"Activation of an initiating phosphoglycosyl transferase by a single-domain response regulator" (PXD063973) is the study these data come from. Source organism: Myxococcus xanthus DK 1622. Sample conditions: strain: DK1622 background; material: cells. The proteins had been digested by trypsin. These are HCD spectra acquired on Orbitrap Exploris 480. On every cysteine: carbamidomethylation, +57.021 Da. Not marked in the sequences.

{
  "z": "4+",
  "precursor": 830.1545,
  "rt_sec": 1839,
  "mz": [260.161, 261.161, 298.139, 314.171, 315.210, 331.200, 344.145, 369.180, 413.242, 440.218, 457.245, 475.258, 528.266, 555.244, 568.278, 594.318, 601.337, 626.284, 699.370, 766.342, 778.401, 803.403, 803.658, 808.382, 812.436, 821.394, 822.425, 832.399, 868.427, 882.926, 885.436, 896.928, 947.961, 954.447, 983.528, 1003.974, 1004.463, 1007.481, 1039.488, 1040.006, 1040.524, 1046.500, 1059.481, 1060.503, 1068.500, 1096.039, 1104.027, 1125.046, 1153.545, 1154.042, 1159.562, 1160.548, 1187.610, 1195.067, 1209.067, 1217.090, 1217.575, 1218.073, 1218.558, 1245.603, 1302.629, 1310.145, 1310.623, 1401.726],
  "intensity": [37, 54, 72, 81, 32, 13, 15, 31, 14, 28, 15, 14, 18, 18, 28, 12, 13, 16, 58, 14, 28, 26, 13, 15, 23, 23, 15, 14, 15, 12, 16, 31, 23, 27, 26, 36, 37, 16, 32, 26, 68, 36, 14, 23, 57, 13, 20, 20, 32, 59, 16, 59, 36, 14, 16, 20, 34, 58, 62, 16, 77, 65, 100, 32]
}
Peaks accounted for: y2 at 260.161, y3 at 331.200, y7 at 699.370, y9 at 885.436, b3 at 314.171, b4 at 413.242, b5 at 528.266, b19(2+) at 1039.488, b20(2+) at 1096.039, b21(2+) at 1160.548, b22(2+) at 1217.090, b23(2+) at 1245.603, b24(2+) at 1310.145, internal PEA at 298.139, internal EVD at 344.145, internal PEAA at 369.180, internal PEAAA at 440.218, internal PEAAAQ at 568.278
Rank 1: AIEVDPTEAEAHRDAALCQLELGEPEAAAQL
Confidence: 90%
Formula: C140H225N39O52S | Precursor error: +0.2 ppm | Intensity explained: 31% | Backbone bonds with an ion: 11 of 30 | From protein: Tetratricopeptide repeat protein (MXAN_3218, Q1D7F6) | Location: 65-95 | Precursor neutral mass: 3316.589 Da | Cleavage: one end was not made by the enzyme | Residues whose order the peaks leave open: A1-E3, P6-Q19, P25-A28, Q30-L31